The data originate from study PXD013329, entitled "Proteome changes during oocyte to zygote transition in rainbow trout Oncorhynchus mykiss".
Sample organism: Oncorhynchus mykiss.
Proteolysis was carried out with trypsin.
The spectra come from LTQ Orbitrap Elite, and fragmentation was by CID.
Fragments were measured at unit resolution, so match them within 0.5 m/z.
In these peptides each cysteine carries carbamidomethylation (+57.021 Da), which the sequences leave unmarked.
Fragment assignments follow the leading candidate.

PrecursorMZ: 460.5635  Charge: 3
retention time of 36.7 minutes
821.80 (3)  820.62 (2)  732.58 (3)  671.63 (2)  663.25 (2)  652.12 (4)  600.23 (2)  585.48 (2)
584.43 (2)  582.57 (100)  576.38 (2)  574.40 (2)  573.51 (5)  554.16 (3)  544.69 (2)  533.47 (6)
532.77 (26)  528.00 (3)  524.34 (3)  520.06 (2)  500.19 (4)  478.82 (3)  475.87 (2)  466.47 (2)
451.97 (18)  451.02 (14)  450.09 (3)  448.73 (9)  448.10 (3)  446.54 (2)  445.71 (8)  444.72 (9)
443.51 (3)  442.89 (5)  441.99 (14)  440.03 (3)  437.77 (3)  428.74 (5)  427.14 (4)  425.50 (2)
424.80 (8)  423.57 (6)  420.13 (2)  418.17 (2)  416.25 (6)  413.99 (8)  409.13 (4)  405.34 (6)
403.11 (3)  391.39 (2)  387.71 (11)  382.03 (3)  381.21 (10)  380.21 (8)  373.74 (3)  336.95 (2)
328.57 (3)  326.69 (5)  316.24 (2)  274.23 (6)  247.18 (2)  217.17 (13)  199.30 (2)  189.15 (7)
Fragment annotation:
- y2, 274.23
- y3, 405.34
- y8 2+, 475.87
- y9 2+, 532.77
- y10 2+, 582.57
- b2, 217.17
- b3, 316.24
- b8 2+, 444.72
- a2, 189.15
Leading candidate: SEVNAVKCSMVR - 0.99
Modifications: only the fixed ones
Chemical formula: C55H98N18O19S2
Calculated mass: 1378.6697 Da
Bond coverage: 6 of 11
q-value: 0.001
Observed mass: 1378.669 Da
Cleavage: one end was not made by the enzyme